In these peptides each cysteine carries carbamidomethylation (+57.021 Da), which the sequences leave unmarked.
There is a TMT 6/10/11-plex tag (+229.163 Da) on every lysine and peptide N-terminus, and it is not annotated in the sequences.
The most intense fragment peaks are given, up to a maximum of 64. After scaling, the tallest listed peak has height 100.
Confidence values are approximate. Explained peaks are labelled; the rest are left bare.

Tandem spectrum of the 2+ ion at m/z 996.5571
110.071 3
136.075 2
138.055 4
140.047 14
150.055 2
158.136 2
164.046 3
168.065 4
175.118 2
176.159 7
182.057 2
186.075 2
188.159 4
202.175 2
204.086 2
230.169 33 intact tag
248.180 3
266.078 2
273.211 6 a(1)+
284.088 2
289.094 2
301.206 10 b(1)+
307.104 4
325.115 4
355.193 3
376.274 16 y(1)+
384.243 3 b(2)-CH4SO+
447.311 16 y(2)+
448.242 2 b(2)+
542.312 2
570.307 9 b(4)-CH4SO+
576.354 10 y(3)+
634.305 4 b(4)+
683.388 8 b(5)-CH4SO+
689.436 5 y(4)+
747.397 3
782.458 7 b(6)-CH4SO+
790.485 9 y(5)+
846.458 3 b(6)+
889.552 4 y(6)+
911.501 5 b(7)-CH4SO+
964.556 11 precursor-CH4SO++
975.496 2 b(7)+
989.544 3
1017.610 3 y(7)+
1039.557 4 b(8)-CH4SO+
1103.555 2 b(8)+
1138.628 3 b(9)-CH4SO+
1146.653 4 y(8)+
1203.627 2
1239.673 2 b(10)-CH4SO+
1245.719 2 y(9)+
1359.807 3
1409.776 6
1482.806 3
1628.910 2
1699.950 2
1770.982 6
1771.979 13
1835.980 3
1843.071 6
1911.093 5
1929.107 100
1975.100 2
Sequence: AM(ox)GELVEQVTIEAK (0.99)
Mods: oxidation on M2; Chemical formula: C81[13C]8H152N18[15N]2O28S; Theoretical neutral mass: 1991.1015 Da; Intensity explained: 44%; Source protein: Tropomyosin (NEMVEDRAFT_v1g210012, A7SC63); Protein positions: 240-253; Species: Nematostella vectensis

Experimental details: The sample was obtained from Nematostella vectensis. Sample conditions: material: decellularized mesoglea (extracellular matrix). The peptides come from proteins digested with trypsin. Source instrument: Q Exactive.